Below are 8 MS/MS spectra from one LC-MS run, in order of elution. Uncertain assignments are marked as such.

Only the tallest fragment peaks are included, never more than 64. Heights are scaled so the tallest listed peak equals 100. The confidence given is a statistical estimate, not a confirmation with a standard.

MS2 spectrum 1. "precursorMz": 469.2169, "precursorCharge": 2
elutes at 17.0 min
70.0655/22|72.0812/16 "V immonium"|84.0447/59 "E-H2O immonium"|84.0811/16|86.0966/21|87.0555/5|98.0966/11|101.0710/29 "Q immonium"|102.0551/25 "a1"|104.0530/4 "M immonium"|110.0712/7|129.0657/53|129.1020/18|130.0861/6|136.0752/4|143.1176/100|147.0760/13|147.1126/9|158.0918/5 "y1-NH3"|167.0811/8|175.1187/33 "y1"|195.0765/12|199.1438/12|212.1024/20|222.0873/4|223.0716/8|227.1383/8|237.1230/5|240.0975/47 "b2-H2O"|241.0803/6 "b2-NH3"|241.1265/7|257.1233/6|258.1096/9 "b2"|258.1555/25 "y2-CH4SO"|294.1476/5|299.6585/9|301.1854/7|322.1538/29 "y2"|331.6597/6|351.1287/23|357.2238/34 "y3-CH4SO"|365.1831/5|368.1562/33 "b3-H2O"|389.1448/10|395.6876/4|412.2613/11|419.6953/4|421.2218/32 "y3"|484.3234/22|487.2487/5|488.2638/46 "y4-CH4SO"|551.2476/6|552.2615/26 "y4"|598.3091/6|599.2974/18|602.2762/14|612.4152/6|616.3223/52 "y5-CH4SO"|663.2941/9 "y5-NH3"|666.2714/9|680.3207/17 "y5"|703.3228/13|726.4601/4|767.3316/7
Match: EQQMVM[Oxidation]R - fairly high, 90%
Mass error: +3.8 ppm | Cleavages seen: 5 of 6 | Order taken from the database: E1-Q2

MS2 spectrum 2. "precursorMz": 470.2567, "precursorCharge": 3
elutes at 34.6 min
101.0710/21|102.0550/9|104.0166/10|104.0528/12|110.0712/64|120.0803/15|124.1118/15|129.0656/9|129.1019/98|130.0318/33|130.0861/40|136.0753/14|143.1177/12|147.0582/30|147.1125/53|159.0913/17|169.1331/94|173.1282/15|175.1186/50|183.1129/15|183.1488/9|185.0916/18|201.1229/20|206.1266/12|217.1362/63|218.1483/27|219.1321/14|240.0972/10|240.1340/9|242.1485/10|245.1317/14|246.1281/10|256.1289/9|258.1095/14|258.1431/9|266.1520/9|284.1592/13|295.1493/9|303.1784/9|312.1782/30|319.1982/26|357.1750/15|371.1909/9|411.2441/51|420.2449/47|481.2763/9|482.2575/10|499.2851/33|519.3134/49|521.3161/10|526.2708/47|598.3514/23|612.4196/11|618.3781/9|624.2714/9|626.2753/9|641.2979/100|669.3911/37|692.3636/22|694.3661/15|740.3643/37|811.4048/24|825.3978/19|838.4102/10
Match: unassigned

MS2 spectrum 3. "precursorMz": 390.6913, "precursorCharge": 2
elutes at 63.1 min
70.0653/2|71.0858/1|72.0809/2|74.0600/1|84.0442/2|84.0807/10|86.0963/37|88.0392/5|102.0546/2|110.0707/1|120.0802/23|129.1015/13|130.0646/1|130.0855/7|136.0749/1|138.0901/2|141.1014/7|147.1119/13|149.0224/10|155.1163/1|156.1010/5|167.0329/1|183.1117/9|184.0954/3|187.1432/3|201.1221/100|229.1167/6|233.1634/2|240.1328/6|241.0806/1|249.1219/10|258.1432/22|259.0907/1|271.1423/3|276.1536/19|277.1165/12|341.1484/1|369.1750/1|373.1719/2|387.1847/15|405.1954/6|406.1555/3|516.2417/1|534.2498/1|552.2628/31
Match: not identified

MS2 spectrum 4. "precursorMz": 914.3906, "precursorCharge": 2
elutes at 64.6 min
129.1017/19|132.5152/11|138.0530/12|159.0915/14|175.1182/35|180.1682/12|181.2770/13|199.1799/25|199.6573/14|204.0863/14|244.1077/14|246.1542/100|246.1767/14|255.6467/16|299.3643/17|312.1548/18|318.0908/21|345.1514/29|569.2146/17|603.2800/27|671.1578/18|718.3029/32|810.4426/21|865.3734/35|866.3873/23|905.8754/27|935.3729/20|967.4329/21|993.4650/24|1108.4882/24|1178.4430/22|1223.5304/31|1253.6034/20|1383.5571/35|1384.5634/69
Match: no reliable match

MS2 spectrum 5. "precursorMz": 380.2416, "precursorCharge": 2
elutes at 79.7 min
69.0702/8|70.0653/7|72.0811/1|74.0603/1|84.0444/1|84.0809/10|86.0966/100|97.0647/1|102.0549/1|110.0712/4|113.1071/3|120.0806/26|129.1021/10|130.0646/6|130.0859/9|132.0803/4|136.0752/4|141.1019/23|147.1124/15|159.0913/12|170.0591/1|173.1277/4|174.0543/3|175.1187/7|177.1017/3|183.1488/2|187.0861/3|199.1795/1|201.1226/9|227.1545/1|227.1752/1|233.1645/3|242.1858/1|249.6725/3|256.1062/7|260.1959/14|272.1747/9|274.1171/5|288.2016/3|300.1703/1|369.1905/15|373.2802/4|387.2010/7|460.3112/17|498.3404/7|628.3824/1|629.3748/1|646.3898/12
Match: unidentified

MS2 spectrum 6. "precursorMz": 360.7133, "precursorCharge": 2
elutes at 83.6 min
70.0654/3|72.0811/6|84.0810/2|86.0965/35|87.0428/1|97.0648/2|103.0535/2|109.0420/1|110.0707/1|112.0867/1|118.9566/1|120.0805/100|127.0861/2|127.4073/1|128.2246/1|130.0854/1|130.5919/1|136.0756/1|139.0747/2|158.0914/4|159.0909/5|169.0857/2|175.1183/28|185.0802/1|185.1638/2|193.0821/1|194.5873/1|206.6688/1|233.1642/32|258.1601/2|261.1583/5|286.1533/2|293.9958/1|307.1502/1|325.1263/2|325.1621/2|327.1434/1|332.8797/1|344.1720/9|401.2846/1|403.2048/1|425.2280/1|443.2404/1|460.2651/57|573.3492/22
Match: no reliable match

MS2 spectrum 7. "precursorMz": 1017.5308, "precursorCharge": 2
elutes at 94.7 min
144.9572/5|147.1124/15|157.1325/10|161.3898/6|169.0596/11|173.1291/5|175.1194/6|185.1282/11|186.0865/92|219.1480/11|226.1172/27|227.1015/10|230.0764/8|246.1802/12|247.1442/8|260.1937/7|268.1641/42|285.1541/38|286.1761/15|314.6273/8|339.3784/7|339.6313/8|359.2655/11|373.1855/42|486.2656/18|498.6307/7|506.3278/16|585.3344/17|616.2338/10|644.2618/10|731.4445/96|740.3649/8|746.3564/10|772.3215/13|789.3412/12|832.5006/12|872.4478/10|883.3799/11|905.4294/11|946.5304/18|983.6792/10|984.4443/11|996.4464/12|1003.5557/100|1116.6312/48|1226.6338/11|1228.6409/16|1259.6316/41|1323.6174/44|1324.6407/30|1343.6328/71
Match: no peptide assigned

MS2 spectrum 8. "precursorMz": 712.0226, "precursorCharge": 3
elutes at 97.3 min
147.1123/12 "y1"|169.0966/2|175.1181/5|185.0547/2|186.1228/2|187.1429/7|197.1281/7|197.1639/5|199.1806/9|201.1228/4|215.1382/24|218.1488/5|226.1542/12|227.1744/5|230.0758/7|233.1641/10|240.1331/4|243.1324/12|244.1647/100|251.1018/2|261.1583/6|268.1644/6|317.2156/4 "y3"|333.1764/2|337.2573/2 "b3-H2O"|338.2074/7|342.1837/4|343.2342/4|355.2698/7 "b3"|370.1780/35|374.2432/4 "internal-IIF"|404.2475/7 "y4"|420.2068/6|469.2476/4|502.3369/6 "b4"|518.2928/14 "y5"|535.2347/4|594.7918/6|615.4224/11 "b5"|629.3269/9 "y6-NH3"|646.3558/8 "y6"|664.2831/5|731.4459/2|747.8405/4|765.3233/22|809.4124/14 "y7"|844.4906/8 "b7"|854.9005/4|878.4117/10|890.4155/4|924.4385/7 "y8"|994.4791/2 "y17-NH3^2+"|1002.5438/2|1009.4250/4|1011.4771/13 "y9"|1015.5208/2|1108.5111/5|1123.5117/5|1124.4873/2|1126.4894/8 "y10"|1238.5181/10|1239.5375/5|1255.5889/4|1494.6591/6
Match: KIIFIDNYDSDYQNSGLK selected as M+1 - fairly high, 90%
Cleavages seen: 13 of 17 | Order taken from the database: K1-I3, D6-N7, G16-L17

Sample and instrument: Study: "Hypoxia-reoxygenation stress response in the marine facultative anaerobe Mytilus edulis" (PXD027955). The sample was taken from Mytilus edulis. The sample: material: digestive gland mitochondria; extract: phosphoprotein enrichment; treatment: normoxic control. Proteins were subjected to digestion with trypsin. Acquired on Q Exactive.